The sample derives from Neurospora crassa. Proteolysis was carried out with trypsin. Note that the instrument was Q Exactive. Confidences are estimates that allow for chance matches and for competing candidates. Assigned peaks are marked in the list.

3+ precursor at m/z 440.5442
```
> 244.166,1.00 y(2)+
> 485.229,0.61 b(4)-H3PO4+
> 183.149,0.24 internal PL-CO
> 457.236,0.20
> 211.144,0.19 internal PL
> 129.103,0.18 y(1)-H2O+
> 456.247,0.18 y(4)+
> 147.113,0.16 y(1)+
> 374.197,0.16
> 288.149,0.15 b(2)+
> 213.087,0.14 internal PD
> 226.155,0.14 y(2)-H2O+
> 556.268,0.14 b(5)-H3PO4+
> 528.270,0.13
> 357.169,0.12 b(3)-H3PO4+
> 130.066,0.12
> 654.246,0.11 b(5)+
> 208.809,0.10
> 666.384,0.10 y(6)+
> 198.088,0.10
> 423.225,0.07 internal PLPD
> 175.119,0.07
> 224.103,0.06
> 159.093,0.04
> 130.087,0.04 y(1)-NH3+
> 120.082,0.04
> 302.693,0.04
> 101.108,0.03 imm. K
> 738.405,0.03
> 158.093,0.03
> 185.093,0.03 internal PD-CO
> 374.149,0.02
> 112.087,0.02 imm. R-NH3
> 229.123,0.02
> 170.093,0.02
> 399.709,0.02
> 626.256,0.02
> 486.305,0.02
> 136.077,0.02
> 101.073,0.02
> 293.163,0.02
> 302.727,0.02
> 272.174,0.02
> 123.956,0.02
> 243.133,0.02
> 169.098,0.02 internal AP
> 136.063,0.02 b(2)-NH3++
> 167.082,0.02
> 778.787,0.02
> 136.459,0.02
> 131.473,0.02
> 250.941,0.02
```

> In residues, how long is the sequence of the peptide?
Peptide length = 11 residues.

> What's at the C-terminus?
K (lysine).

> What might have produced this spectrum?
1) RMS(ph)QAPLPDPK, probability 0.99

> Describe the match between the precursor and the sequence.
Expected m/z 440.5441; deviation +0.2 ppm.

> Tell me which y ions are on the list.
y1, y2, y4 and y6.

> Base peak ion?
The peak at m/z 244.166 comes from y(2)+, that is, the last 2 residues (PK), charge 1+.